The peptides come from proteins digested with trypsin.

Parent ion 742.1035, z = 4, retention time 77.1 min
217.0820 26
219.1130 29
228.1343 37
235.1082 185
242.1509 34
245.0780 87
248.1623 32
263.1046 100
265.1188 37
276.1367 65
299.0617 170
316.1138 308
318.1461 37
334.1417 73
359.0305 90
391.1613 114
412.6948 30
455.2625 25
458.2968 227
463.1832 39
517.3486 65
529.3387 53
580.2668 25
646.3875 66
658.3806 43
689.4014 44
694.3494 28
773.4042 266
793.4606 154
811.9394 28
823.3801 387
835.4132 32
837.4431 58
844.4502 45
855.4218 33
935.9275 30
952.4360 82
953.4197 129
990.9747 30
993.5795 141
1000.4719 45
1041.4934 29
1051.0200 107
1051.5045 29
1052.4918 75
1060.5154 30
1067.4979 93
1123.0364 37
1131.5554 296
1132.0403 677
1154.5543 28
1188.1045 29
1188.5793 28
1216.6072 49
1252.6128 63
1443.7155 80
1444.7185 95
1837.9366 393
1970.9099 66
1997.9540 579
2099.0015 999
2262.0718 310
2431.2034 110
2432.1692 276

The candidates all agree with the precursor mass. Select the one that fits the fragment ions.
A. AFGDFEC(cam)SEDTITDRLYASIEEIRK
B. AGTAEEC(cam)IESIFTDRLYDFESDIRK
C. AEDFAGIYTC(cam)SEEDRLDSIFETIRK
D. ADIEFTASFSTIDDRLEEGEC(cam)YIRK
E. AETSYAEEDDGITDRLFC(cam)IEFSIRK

Best fit: C

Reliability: 99%
Annotated peaks: internal SE (217.08); internal FA (219.11); internal DF-CO (235.11); internal AGI (242.15); internal ED (245.08); internal DF (263.10); internal YT (265.12); internal FAG (276.14); b3 (316.11); internal DFA (334.14); internal DFAG (391.16); b4 (463.18); y4 (517.35); y5 (646.39); y11^2+ (689.40); y6 (793.46); y16-NH3^2+ (990.97); y8 (993.58); y17-NH3^2+ (1041.49); y18-NH3^2+ (1123.04); y18^2+ (1131.56); y19^2+ (1188.10); y20^2+ (1216.61); y15 (1837.94); y16 (1997.95); y17 (2099.00); y18 (2262.07); y20 (2432.17)